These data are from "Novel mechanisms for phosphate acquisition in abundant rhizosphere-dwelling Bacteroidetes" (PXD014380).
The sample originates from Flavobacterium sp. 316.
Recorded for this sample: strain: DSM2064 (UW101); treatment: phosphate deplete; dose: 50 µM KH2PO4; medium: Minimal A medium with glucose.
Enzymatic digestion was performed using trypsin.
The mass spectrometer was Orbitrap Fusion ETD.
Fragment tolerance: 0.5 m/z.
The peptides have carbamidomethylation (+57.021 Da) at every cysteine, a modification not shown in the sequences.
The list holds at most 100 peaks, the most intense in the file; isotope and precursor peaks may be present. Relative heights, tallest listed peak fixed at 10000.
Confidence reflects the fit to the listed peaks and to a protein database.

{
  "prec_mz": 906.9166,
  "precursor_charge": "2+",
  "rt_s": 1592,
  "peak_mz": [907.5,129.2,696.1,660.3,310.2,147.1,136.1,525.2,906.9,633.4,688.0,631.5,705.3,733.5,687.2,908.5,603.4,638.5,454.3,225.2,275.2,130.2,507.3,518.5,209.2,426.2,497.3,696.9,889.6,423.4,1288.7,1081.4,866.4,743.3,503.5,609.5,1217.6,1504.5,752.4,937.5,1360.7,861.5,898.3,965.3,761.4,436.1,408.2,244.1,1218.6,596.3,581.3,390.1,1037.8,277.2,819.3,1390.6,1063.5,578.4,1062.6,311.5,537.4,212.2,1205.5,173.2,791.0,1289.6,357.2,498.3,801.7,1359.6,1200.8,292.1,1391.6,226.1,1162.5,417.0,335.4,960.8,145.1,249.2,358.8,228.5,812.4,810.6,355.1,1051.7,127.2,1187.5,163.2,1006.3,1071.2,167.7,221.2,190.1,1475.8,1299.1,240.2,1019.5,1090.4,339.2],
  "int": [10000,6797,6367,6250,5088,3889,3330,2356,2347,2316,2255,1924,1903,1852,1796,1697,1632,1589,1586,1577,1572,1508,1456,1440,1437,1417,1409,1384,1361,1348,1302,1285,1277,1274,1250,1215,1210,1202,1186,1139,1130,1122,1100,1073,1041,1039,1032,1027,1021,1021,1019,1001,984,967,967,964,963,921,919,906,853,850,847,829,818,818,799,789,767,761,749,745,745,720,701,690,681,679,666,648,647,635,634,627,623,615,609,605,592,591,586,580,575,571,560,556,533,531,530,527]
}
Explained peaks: 129.2 -> y(1)-H2O | 136.1 -> immonium Y | 147.1 -> y(1) | 212.2 -> b(3)-H2O | 292.1 -> y(2)-H2O | 310.2 -> y(2) | 423.4 -> y(3) | 426.2 -> a(5) | 436.1 -> b(5)-H2O | 454.3 -> b(5) | 497.3 -> a(6) | 507.3 -> b(6)-H2O | 525.2 -> b(6) | 578.4 -> b(7)-H2O | 596.3 -> b(7) | 609.5 -> y(10) 2+ | 660.3 -> b(13) 2+ | 696.1 -> b(14) 2+ | 705.3 -> y(6)-H2O or a(8) | 733.5 -> b(8) | 861.5 -> b(9) | 1063.5 -> y(9)-NH3 | 1090.4 -> b(11) | 1187.5 -> b(12)-H2O | 1205.5 -> b(12) | 1217.6 -> y(10) | 1218.6 -> y(10) isotope | 1288.7 -> y(11) | 1289.6 -> y(11) isotope | 1359.6 -> y(12) | 1390.6 -> b(14) | 1391.6 -> b(14) isotope
Proposed sequence: GTASHAAHQNDDNALYK
Posterior probability: 0.99
Modified residues: none | Elemental formula: C75H113N25O28 | Monoisotopic mass: 1811.8187 Da | Share of listed intensity explained: 44% | Cleavages seen: 11 of 16 | Order not fixed by the main ion series: G1-H5, N10-D11